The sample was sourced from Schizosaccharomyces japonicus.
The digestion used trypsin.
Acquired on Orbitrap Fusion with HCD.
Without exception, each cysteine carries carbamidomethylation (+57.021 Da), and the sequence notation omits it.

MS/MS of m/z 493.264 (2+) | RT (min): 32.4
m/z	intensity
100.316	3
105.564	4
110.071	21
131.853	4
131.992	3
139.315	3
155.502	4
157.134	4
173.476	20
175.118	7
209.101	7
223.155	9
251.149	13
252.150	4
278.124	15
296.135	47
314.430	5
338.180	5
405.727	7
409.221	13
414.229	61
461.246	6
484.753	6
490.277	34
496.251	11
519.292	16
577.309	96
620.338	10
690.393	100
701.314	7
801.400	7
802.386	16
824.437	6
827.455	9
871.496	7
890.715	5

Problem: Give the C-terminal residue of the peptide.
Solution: Arginine (R).

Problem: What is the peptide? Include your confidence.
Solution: SAHLSPAFR
Posterior probability: 99%
Competing matches: none in contention

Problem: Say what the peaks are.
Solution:
m/z 110.071: imm(H)
m/z 175.118: y1
m/z 209.101: internal AH
m/z 223.155: internal HL-CO
m/z 251.149: internal HL
m/z 278.124: b3-H2O
m/z 296.135: b3
m/z 338.180: internal HLS
m/z 409.221: b4
m/z 414.229: y7 2+
m/z 484.753: prec-NH3 2+
m/z 490.277: y4
m/z 496.251: b5
m/z 577.309: y5
m/z 690.393: y6
m/z 827.455: y7

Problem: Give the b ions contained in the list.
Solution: b3, b4 and b5.

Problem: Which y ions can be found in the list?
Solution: y1, y4, y5, y6 and y7.